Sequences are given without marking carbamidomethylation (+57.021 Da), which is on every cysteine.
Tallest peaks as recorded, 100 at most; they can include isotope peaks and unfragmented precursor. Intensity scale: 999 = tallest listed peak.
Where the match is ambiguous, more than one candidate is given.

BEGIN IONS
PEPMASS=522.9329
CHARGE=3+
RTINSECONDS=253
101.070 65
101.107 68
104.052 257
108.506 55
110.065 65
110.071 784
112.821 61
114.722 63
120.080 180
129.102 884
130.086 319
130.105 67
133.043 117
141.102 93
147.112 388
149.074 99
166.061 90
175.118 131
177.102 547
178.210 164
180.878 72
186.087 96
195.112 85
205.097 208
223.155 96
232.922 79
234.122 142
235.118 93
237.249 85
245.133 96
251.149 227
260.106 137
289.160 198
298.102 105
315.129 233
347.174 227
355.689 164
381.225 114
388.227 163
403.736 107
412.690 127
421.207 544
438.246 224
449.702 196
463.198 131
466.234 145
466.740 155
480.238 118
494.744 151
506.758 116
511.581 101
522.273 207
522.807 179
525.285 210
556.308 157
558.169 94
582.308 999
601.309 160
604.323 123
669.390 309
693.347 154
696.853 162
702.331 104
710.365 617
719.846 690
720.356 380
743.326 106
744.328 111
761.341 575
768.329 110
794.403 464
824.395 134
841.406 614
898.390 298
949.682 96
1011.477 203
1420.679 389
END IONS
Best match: KGQEILHCYGPHK [very strong]
Matched intensity: 38%
Precursor neutral mass: 1565.777 Da
Stretches of unproven order: G2-I5, P11-H12
Fragment annotation: 101.07 = Imm-Q, 101.11 = a1, 110.07 = Imm-H, 129.10 = y1-18, 130.09 = y1-17, 130.11 = y1-18 isotope, 133.04 = Imm-C(cam), 147.11 = y1, 315.13 = int GQE, 381.23 = y3, 438.25 = y4, 449.70 = y7^2+, 480.24 = y12^3+, 556.31 = b5, 601.31 = y5, 669.39 = b6, 702.33 = b12-17^2+, 719.85 = y12^2+, 761.34 = y6, 898.39 = y7, 1011.48 = y8, 1420.68 = b12
Probably co-isolated: GFMQGHVNR [z=2] - 175.12 = y1, 205.10 = b2, 289.16 = y2, 388.23 = y3, 525.29 = y4, 582.31 = y5, 710.37 = y6, 841.41 = y7

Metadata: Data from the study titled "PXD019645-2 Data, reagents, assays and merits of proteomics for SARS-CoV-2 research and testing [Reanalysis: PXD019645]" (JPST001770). Proteolytic enzyme: trypsin. The mass spectrometer was Orbitrap Fusion Lumos.